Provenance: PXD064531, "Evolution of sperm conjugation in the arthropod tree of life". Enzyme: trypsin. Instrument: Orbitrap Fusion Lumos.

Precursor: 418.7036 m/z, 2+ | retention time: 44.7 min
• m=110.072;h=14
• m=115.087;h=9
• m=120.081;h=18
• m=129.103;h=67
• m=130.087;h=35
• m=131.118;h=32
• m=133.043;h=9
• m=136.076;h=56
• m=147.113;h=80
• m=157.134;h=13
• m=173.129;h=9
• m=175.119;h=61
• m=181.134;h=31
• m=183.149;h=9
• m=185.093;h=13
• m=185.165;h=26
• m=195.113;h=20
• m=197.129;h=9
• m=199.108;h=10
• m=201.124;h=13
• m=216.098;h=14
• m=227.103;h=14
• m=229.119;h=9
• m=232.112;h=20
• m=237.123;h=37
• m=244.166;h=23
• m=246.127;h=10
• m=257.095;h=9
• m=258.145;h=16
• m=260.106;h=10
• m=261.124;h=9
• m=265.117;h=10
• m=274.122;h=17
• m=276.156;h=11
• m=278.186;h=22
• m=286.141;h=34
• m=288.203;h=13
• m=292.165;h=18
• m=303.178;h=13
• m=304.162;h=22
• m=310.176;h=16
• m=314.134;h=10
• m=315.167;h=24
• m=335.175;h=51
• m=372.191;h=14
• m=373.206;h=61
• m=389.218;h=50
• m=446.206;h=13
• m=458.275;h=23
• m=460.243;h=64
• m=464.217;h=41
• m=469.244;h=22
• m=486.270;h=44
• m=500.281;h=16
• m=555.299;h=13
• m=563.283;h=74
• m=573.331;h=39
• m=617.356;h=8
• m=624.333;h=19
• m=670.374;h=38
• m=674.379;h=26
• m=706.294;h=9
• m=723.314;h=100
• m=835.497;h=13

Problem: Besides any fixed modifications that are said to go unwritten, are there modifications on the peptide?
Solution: Yes, it carries carbamidomethylation on C2.

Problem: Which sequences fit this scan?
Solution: LC[Carbamidomethyl]VEGMK - confident, 98%

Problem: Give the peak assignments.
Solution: 147.11 y1 +K; 335.18 y3 +GM; 464.22 y4 +E; 563.28 y5 +V; 723.31 y6 +C[Carbamidomethyl]; 274.12 b2 +LC[Carbamidomethyl]; 129.10 y1-H2O; 130.09 y1-NH3; 261.12 y2-NH3; 446.21 y4-H2O; 706.29 y6-NH3; 246.13 a2; 286.14 internal-VEG; 133.04 C(cam) immonium
Probably mixed in: KYPPPPISPEK/3 at m/z 418.24, with 276.16 y2; 292.17 b2; 373.21 y3; 389.22 b3; 460.24 y4; 486.27 b4; 670.37 y6